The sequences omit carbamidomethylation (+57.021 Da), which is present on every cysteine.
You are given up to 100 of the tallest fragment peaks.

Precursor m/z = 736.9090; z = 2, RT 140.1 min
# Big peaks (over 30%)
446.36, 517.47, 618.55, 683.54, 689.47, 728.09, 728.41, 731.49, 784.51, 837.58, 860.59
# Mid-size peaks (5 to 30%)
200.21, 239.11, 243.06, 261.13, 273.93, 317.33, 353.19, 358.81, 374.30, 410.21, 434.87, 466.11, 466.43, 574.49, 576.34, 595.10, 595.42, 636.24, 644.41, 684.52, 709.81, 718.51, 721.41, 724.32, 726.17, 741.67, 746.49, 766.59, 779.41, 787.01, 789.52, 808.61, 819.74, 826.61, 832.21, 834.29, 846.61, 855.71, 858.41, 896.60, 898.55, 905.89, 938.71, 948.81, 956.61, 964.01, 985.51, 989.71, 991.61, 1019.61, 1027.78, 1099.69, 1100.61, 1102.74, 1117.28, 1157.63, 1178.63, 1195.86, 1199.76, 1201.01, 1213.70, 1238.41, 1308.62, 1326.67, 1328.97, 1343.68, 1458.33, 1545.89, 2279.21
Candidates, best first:
* EQILEEITAEVAK, very high, 99%
Formula: C64H109N15O24
Calculated mass: 1471.7770 Da
Error: +18.0 ppm
Matched intensity: 36%
Bond coverage: 9 of 12
Protein match: Bifunctional protein FolD (folD, A0A975GHJ6)
Location: 13-25
Organism: Desulfonema limicola
Measured neutral mass: 1471.803 Da
Stretches of unproven order: Q2-I3, V11-K13
Peak annotations:
* 200.21 = y2-H2O
* 317.33 = y3
* 353.19 = b3-H2O
* 446.36 = y4
* 466.43 = b4-H2O
* 517.47 = y5
* 595.42 = b5-H2O
* 618.55 = y6
* 728.09 = prec-H2O^2+
* 731.49 = y7
* 837.58 = b7-H2O
* 855.71 = b7
* 860.59 = y8
* 938.71 = b8-H2O
* 956.61 = b8
* 989.71 = y9
* 1027.78 = b9
* 1102.74 = y10
* 1343.68 = y12

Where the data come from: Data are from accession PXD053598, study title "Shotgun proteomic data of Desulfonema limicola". The origin of the sample is Desulfonema limicola str. Jadebusen. Experimental condition: strain: Jadebusen; material: cells; extract: whole-cell urea/thiourea lysate, tryptic in-solution digest (shotgun). The sample was digested using trypsin. Analysis was carried out on Bruker Daltonics amaZon series. The fragment scans are low resolution (about ±0.5 m/z).